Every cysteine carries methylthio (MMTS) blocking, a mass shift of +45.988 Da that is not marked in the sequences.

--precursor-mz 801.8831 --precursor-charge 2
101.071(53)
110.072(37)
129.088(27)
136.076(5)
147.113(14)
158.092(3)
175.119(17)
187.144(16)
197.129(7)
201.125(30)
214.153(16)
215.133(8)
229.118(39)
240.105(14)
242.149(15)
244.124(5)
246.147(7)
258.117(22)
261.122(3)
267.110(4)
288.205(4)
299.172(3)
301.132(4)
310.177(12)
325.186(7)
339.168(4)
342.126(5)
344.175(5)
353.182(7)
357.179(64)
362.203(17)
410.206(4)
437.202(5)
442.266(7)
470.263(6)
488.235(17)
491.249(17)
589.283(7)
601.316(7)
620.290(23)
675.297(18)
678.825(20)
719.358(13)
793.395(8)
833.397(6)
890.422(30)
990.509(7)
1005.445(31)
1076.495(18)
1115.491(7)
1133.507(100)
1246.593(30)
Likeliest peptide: VEQLGADGNVEESQK
Confidence: very strong
Other possibilities: n/a
Mass error: -1.0 ppm; Cleavages seen: 12 of 14; Protein match: LUC7 like 2, pre-mRNA splicing factor (LUC7L2, Q5ZLW7); Measured neutral mass: 1601.752 Da; Order not shown by the fragments: V1-E2, S13-Q14
Fragment assignments:
* 101.071 = immonium Q
* 147.113 = y1
* 201.125 = a2
* 214.153 = int. QL-CO
* 229.118 = b2
* 242.149 = int. QL
* 299.172 = int. QLG
* 339.168 = b3-H2O
* 357.179 = b3
* 362.203 = y3
* 437.202 = y8-NH3++
* 442.266 = a4
* 470.263 = b4
* 491.249 = y4
* 620.290 = y5
* 678.825 = y13-H2O++
* 719.358 = y6
* 833.397 = y7
* 890.422 = y8
* 1005.445 = y9
* 1076.495 = y10
* 1115.491 = y11-H2O
* 1133.507 = y11
* 1246.593 = y12

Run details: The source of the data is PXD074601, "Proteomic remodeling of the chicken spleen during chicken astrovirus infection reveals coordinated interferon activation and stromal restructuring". The material is from Gallus gallus. Sample details: strain: specific-pathogen-free White Leghorn; material: spleen; time: 4 days post-infection. The proteins had been digested by trypsin. Recorded on Q Exactive.